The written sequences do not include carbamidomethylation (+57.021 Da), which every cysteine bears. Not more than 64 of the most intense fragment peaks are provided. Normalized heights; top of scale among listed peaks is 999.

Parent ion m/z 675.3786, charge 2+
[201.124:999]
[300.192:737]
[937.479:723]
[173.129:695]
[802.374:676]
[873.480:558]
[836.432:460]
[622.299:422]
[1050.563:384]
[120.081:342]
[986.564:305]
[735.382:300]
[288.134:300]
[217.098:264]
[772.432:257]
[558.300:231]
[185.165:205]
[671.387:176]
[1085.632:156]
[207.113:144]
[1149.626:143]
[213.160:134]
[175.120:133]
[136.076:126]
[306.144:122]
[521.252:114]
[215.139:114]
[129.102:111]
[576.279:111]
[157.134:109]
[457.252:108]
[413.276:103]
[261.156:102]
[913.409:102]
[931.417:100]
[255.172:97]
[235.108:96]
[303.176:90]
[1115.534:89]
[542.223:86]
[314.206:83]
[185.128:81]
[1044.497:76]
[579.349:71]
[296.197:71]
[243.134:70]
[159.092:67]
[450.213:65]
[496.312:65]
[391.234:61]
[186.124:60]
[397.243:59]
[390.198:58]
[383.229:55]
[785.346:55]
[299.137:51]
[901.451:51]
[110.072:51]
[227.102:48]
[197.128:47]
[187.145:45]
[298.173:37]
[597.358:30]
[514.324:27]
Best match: SIVLTTITAM[Oxidation]GAR [99%]
Mods: oxidation on M10
Precursor mass error: +3.1 ppm
Explained intensity: 67%
Protein match: Lem3/Cdc50 (SMACR_03232, A0A8S9A0R6)
Position in protein: 347-359
Neutral mass: 1348.743 Da
Stretches of unproven order: S1-I2, G11-A12
Peak assignments:
[201.124:999] "b2"
[300.192:737] "b3"
[937.479:723] "y9"
[173.129:695] "a2"
[802.374:676] "unknown"
[873.480:558] "y9-64"
[836.432:460] "y8"
[622.299:422] "y6"
[1050.563:384] "y10"
[120.081:342] "unknown"
[986.564:305] "y10-64"
[735.382:300] "y7"
[288.134:300] "unknown"
[217.098:264] "unknown"
[772.432:257] "y8-64"
[558.300:231] "y6-64"
[185.165:205] "IV-28 internal"
[671.387:176] "y7-64"
[1085.632:156] "y11-64"
[207.113:144] "unknown"
[1149.626:143] "y11"
[213.160:134] "IV internal"
[175.120:133] "y1"
[136.076:126] "unknown"
[306.144:122] "unknown"
[521.252:114] "y5"
[215.139:114] "LT internal"
[129.102:111] "unknown"
[576.279:111] "unknown"
[157.134:109] "unknown"
[457.252:108] "y5-64"
[413.276:103] "b4"
[261.156:102] "unknown"
[913.409:102] "unknown"
[931.417:100] "unknown"
[255.172:97] "unknown"
[235.108:96] "unknown"
[303.176:90] "y3"
[1115.534:89] "unknown"
[542.223:86] "unknown"
[314.206:83] "VLT internal"
[185.128:81] "unknown"
[1044.497:76] "unknown"
[579.349:71] "unknown"
[296.197:71] "VLT-18 internal"
[243.134:70] "unknown"
[159.092:67] "unknown"
[450.213:65] "y4"
[496.312:65] "b5-18"
[391.234:61] "unknown"
[186.124:60] "unknown"
[397.243:59] "unknown"
[390.198:58] "unknown"
[383.229:55] "unknown"
[785.346:55] "unknown"
[299.137:51] "unknown"
[901.451:51] "unknown"
[110.072:51] "unknown"
[227.102:48] "unknown"
[197.128:47] "LT-18 internal"
[187.145:45] "LT-28 internal"
[298.173:37] "unknown"
[597.358:30] "b6-18"
[514.324:27] "b5"

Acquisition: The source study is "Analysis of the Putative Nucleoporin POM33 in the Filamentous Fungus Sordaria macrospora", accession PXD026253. Sampled organism(s): Sordaria macrospora. The sample: material: mycelium; medium: biomalt maize medium (BMM), liquid; time: 3 days growth; extract: anti-TagRFP-T pulldown, in-gel tryptic digest. Digestion protease: trypsin. The instrument was Q Exactive HF. Note that fragments of known charge are reported as if singly charged.